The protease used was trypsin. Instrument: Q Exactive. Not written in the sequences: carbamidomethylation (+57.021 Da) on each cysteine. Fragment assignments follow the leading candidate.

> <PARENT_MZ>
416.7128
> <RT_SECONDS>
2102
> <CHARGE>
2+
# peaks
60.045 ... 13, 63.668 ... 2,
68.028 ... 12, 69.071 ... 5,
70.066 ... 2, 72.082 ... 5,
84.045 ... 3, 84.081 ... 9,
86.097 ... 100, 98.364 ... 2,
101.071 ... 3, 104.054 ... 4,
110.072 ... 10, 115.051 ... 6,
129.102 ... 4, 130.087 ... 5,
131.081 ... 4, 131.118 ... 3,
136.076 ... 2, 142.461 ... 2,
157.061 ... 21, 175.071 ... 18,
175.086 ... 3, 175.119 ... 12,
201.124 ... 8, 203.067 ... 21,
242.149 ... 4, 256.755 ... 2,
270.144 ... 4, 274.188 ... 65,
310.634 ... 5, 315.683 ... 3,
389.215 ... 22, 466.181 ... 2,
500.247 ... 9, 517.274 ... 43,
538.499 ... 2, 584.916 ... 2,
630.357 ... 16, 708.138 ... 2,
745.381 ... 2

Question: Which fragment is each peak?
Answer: immonium L/I at 86.097, y2 at 274.188, y4 at 517.274, y3 at 389.215, b2 at 203.067, a2 at 175.071, y5 at 630.357, a1 at 60.045, y1 at 175.119, y4-NH3 at 500.247, immonium V at 72.082, IQ internal at 242.149, y5++ at 315.683, immonium Q at 101.071, immonium Q-NH3 at 84.045, y6 at 745.381

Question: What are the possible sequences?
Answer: SDIQDVR (99%)

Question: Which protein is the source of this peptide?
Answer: Pyruvate dehydrogenase E1 component subunit alpha (C3747_2g671, O96865, Trypanosoma cruzi), residues 296 to 302 (not unique: other genes encoding it, 4).